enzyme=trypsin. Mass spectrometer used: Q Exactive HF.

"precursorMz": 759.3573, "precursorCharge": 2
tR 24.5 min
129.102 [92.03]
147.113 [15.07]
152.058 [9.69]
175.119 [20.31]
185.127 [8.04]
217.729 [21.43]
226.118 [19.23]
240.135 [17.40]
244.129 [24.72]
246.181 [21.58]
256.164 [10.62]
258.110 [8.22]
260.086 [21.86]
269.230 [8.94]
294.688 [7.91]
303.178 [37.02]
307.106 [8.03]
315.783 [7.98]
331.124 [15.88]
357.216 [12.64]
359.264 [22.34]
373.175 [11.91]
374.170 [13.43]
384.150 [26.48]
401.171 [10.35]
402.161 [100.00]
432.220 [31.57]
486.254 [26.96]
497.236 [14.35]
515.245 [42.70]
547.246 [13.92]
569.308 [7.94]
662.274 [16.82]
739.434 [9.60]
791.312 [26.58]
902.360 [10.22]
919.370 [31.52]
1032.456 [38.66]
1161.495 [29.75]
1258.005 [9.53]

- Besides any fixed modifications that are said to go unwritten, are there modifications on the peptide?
  No, none to report.

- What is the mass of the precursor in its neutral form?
  With 1.00728 as the proton mass, (m/z − 1.00728) × 2 = 1516.700 Da.

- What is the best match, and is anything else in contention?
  {"IDKELQEDDEQR": "99%"}

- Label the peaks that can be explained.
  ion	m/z
y1	175.119
y2	303.178
b3	357.216
y3	432.220
b4	486.254
y4	547.246
y5	662.274
y6	791.312
y7	919.370
y8	1032.456
y9	1161.495

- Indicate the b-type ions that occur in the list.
  b3 and b4.

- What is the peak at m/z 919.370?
  What appears at m/z 919.370 is y7, namely the last 7 residues (QEDDEQR), charge 1+.

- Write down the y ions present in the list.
  y1, y2, y3, y4, y5, y6, y7, y8 and y9.